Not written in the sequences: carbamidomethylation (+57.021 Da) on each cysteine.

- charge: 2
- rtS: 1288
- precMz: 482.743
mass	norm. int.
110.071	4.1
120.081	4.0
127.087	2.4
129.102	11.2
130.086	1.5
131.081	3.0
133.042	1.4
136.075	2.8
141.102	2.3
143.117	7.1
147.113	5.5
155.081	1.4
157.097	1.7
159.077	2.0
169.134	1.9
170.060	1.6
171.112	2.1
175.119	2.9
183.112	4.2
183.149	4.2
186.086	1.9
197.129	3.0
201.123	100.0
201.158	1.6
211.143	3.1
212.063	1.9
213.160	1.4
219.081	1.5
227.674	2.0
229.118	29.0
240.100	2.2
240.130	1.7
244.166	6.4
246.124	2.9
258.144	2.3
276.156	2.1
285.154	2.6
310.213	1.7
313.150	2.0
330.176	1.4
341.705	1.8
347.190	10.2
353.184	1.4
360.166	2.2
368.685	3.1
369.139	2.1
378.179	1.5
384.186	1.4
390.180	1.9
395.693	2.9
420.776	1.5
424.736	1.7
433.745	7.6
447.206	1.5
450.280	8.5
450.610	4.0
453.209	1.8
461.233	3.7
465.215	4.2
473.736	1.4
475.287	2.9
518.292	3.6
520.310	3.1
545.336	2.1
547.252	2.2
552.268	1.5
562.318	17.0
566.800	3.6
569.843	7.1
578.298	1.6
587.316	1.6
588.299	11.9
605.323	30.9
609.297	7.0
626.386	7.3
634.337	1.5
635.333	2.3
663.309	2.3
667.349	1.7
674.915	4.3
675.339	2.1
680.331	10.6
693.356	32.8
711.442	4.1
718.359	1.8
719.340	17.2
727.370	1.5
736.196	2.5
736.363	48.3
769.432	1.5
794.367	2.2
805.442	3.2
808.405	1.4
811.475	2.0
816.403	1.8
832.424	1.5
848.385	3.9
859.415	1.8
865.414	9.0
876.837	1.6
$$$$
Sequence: DLMSK(carb)AEK (confidence 90%)
Formula: C39H69N11O15S
Theoretical neutral mass: 963.4695 Da
Matched intensity: 51%
Backbone bonds with an ion: 6 of 7
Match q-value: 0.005
Source protein: Phosphoglycerate kinase 1 (PGK1, P00558)
Location: 268-275
Organism: Homo sapiens
Stretches of unproven order: D1-L2
Ions assigned: 129.102: y1-H2O, 130.086: y1-NH3, 147.113: y1, 201.123: a2, 219.081: MS internal, 229.118: b2, 258.144: y2-H2O, 276.156: y2, 330.176: SK(carb)A internal, 347.190: y3, 368.685: y6++, 390.180: MSK(carb) internal, 473.736: parent-H2O++, 518.292: y4, 587.316: y5-H2O, 588.299: y5-NH3, 605.323: y5, 718.359: y6-H2O, 719.340: y6-NH3, 736.363: y6, 832.424: y7-NH3

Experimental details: Species of origin: Homo sapiens. For digestion, trypsin was used. Spectra were acquired by HCD fragmentation; the instrument was Orbitrap Exploris 480.